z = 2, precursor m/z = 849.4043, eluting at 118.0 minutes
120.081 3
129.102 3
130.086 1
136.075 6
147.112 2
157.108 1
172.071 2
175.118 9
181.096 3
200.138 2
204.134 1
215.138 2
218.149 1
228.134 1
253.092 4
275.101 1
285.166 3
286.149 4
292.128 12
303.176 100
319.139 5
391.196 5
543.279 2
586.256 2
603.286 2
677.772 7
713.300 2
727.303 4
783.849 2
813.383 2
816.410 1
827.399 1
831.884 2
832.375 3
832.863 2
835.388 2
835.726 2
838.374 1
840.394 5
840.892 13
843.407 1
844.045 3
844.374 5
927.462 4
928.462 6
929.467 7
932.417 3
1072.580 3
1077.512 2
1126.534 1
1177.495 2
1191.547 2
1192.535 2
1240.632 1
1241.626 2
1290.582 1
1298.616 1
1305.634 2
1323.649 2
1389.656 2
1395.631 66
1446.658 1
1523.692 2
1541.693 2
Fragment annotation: nothing assigned
Call: no reliable match
Neutral mass: 1696.794 Da

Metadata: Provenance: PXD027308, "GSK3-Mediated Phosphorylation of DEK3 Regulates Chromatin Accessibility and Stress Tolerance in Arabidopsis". The sample analysed here came from Arabidopsis thaliana. Experimental condition: material: seedling nuclei; time: 10 days old; genotype: DEK3 T313D-GFP (phospho-mimic); treatment: GFP immunoprecipitation; extract: anti-GFP pull-down of cross-linked nuclear extract. Digested with trypsin. Data were collected with HCD fragmentation on Q Exactive.